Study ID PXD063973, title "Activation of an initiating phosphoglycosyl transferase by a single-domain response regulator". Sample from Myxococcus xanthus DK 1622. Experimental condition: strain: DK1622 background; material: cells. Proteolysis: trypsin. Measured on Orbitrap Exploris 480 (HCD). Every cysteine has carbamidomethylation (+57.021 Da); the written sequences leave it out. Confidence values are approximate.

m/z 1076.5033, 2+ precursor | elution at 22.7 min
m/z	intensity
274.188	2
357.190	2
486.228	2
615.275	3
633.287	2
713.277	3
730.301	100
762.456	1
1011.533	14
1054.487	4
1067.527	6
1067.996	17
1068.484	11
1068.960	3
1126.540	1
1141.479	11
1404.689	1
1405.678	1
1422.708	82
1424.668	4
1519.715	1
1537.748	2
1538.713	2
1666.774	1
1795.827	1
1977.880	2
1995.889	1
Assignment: RAEEEDPGAADLYTMGTVAR
Assignment confidence: strong
Molecular formula: C89H142N26O34S
Calculated mass: 2150.9902 Da
Intensity explained: 88%
Cleavages seen: 8 of 19
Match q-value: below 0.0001
Order not shown by the fragments: A2-E3, P7-A10, L12-A19
Peak labels: {"b3": 357.190, "b4": 486.228, "b5": 615.275, "b6-NH3": 713.277, "b6": 730.301, "y9": 1011.533, "p-NH3²⁺": 1067.996, "y10": 1126.540, "b11": 1141.479, "y14-H2O": 1404.689, "y14-NH3": 1405.678, "y14": 1422.708, "y15-H2O": 1519.715, "y15": 1537.748, "y16": 1666.774, "y17": 1795.827, "b19": 1977.880, "y19": 1995.889}